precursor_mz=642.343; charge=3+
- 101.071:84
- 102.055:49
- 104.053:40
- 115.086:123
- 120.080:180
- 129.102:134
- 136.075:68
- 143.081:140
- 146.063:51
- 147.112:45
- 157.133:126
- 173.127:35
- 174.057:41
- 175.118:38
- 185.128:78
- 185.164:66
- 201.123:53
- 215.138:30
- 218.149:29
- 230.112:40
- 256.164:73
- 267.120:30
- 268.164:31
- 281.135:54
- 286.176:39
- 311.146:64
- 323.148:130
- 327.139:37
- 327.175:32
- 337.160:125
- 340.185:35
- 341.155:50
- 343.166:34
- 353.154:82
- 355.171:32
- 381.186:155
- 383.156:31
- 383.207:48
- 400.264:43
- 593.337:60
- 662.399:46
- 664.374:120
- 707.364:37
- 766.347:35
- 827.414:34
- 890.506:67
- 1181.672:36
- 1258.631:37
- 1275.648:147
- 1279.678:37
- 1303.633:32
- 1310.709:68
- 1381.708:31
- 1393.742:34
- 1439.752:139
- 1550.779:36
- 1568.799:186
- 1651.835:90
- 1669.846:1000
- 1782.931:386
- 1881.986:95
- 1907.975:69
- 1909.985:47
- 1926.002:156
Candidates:
#1 (carb)-VITEEEKNFKAFASLR	85%
#2 something unlisted	15%
Explained intensity: 51%
Cleavages seen: 10 of 15
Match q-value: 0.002
Annotated peaks: 175.118: y(1)+; 593.337: y(5)+; 664.374: y(6)+; 1181.672: y(10)+; 1310.709: y(11)+; 1439.752: y(12)+; 1568.799: y(13)+; 1669.846: y(14)+; 1782.931: y(15)+; 143.081: b(1)+; 256.164: b(2)+; 1550.779: b(13)+; 1651.835: y(14)-H2O+; 115.086: a(1)+; 173.127: int SL-CO; 201.123: int SL; 215.138: int IT; 102.055: immonium E; 120.080: immonium F

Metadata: The study's record names Homo sapiens and Mus musculus. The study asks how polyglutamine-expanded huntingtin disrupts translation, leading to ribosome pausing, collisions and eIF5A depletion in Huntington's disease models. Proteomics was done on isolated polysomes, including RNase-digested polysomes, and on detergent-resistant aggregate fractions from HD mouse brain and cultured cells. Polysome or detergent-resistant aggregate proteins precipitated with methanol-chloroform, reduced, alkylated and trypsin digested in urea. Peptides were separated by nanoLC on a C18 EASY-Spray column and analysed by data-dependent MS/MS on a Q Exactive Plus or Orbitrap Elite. Experimental condition: method: HCD, Orbitrap MS/MS peak list (MaxQuant). Enzyme used for proteolysis: trypsin. Note that fragments of known charge are reported as if singly charged.